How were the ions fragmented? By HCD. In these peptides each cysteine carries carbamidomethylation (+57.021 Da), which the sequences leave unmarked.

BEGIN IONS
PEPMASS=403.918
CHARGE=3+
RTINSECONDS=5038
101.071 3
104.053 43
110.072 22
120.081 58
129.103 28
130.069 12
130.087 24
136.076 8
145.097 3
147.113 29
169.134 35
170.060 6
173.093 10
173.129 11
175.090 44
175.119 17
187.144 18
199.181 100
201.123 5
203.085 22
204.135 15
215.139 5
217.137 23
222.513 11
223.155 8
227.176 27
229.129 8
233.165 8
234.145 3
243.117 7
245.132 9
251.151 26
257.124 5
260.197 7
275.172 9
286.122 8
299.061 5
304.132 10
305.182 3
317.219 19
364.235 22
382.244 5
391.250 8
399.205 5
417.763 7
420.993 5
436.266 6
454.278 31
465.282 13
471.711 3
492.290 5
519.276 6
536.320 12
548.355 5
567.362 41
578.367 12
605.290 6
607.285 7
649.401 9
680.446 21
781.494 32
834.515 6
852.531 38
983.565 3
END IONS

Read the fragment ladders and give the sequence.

Precursor record: m/z 403.918 | charge 3+ | neutral mass 1208.732 Da.

y-ion ladder, read starting at the C-terminus, from H2O plus a proton (19.018):
y1 147.113: +128.095 = K
y2 204.135: +57.022 = G
y3 317.219: +113.084 = L/I
y4 454.278: +137.059 = H
y5 567.362: +113.084 = L/I
y6 680.446: +113.084 = L/I
y7 781.494: +101.048 = T
y8 852.531: +71.037 = A
y9 983.565: +131.034 = M
How far from the last y ion to MH+? 226.17 = a mass that would fit L/I + L/I

These singly charged ions give only part of the sequence: <226.17>MATLLHLGK. L = Leu or Ile.

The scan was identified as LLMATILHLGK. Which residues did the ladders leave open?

226.17: LL, 226.168 by calculation
The peptide's calculated mass is 1208.732 Da.

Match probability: 99%
Assignments:
ion	m/z
y(1)	147.113
y(2)	204.135
y(3)	317.219
y(4)	454.278
y(5)	567.362
y(6)	680.446
y(7)	781.494
y(7)^2	391.250
y(8)	852.531
y(9)	983.565
y(9)^2	492.290
b(2)	227.176
y(1)-H2O	129.103
y(1)-NH3	130.087
y(4)-H2O	436.266
y(7)-H2O^2	382.244
y(8)-H2O	834.515
y(8)-H2O^2	417.763
a(2)	199.181
internal AT-CO	145.097
internal AT	173.093
internal MA-CO	175.090
internal TI-CO	187.144
internal MA	203.085
internal TI	215.139
internal LM-CO	217.137
internal LH-CO	223.155
internal LM	245.132
internal LH	251.151
internal MAT-H2O	286.122
internal MAT	304.132
internal ILH	364.235
internal TILH	465.282
immonium M	104.053
immonium H	110.072